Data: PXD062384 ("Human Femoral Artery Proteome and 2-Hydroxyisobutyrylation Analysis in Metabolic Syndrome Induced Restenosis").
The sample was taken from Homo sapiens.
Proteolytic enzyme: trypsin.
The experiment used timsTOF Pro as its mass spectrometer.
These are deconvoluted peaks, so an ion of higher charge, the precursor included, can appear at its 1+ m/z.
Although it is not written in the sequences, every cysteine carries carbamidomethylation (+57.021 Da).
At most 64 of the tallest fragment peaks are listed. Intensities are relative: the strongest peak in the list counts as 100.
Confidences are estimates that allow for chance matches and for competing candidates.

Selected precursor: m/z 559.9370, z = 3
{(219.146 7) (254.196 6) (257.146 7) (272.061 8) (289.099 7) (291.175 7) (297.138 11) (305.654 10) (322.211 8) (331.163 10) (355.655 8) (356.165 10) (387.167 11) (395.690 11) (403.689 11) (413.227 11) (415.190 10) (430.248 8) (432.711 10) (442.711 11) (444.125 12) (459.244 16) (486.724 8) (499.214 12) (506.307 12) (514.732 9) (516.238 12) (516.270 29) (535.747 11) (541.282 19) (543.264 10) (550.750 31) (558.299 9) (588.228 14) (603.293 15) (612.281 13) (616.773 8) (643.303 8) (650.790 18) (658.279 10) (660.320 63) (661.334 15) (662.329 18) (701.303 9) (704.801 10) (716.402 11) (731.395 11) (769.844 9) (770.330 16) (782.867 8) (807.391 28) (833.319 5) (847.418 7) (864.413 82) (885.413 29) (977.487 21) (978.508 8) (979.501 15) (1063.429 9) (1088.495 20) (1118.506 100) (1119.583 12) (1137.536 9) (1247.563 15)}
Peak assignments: y7-NH3++ = 395.690, b3+ = 413.227, y8++ = 432.711, y3+ = 459.244, y4+ = 516.270, b4+ = 541.282, y5+ = 603.293, y6-NH3+ = 643.303, y6+ = 660.320, b5+ = 701.303, y12-NH3++ = 704.801, y13++ = 769.844, y7+ = 807.391, y8+ = 864.413, y9+ = 977.487, y10+ = 1137.536, y11-H2O+ = 1247.563
First choice: (+26)-LLCQCLGFGSGHFR (confidence 85%) or other (confidence 15%)
Calculated monoisotopic mass: 1676.7916 Da; Precursor error: -1.4 ppm; Explained intensity: 37%; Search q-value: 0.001; From protein: Fibronectin (FN1, P02751); Protein positions: 2322-2335; Protein's organism: Homo sapiens